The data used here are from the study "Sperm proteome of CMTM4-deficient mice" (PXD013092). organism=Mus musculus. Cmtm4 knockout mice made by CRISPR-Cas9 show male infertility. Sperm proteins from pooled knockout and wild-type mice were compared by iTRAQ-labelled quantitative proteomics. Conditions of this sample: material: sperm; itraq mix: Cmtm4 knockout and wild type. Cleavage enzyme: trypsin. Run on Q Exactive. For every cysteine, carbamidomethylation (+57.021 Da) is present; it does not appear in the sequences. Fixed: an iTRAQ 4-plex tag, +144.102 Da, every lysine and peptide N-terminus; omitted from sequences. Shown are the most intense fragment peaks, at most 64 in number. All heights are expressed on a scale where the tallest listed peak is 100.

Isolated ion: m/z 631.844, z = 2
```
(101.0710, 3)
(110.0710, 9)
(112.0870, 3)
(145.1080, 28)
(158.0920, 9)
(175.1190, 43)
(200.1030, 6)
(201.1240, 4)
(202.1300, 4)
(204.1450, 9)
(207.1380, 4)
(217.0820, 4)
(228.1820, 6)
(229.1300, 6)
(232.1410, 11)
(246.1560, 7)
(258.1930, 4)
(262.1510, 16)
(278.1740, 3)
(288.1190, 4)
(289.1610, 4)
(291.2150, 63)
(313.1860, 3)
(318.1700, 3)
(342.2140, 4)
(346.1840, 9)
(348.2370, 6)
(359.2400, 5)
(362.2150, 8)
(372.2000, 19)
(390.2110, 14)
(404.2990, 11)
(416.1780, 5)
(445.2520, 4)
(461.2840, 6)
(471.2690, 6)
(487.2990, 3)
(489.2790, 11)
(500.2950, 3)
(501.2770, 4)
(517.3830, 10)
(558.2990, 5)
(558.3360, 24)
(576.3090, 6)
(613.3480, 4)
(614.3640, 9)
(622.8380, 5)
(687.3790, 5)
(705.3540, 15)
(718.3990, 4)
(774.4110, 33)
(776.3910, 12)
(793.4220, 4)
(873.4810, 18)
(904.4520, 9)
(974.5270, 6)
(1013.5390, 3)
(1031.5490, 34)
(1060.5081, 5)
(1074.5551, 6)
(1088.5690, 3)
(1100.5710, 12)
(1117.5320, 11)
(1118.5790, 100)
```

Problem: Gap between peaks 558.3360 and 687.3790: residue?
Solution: The gap comes to 129.0430. The residue that fits is glutamate (E), residue mass 129.0426.

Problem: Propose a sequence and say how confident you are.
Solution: SGTVSEAQLAR
How sure: secure, 99%
Not ruled out: none

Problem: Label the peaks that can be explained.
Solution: 175.1190 -> y1 | 1031.5490 -> y10 | 774.4110 -> y7 | 145.1080 -> cleaved tag | 558.3360 -> y5 | 372.2000 -> b3-H2O | 873.4810 -> y8 | 705.3540 -> b6 | 390.2110 -> b3 | 776.3910 -> b7 | 489.2790 -> b4 | 232.1410 -> b1 | 904.4520 -> b8 | 158.0920 -> y1-NH3 | 204.1450 -> a1 | 362.2150 -> a3 | 246.1560 -> y2 | 974.5270 -> y9 | 229.1300 -> y2-NH3 | 200.1030 -> internal-AQ | 576.3090 -> b5 | 471.2690 -> b4-H2O | 461.2840 -> a4 | 416.1780 -> internal-SEAQ | 687.3790 -> y6 | 622.8380 -> prec-H2O^2+ | 359.2400 -> y3 | 558.2990 -> b5-H2O | 342.2140 -> y3-NH3 | 217.0820 -> internal-SE | 201.1240 -> internal-TV | 289.1610 -> b2 | 288.1190 -> internal-SEA | 101.0710 -> imm Q | 487.2990 -> y4 | 112.0870 -> imm R-NH3 | 313.1860 -> internal-AQL | 1088.5690 -> b10 | 1013.5390 -> y10-H2O

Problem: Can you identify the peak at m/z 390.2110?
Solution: The peak at m/z 390.2110 is the ion b3, which here means the first 3 residues (SGT), charge 1+.

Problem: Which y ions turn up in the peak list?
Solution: y1, y2, y3, y4, y5, y6, y7, y8, y9 and y10.

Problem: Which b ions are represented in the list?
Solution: b1, b2, b3, b4, b5, b6, b7, b8 and b10.